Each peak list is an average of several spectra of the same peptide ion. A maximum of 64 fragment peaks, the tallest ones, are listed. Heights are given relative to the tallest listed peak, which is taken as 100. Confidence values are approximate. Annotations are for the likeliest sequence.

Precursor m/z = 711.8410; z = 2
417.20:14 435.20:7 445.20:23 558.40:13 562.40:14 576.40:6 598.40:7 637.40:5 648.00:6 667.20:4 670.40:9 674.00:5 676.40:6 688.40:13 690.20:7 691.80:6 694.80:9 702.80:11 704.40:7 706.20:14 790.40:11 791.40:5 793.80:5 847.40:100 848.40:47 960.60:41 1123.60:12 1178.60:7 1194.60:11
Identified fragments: y6 at 676.40; y7 +N at 790.40; y8 +G at 847.40; y9 +L at 960.60; y10 +Y at 1123.60; y10^2 at 562.40; y11 +A at 1194.60; b5 at 576.40; b4-H2O at 445.20; b5-H2O at 558.40; a4 at 435.20; precursor-H2O^2 at 702.80; y7 iso1 at 791.40; y8 iso1 at 848.40
Proposed peptide: EVAYLGNDEADVK (prob. 0.99)
Backbone bonds with an ion: 6 of 12; From protein: N-acylneuraminate cytidylyltransferase A (cmasa, Q0E671); Position in protein: 355-367; Species: Danio rerio; Stretches of unproven order: E1-V2, D8-K13

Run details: Source organism: Danio rerio. Note that fragmentation was by CID. Fragment m/z values are accurate only to about 0.5.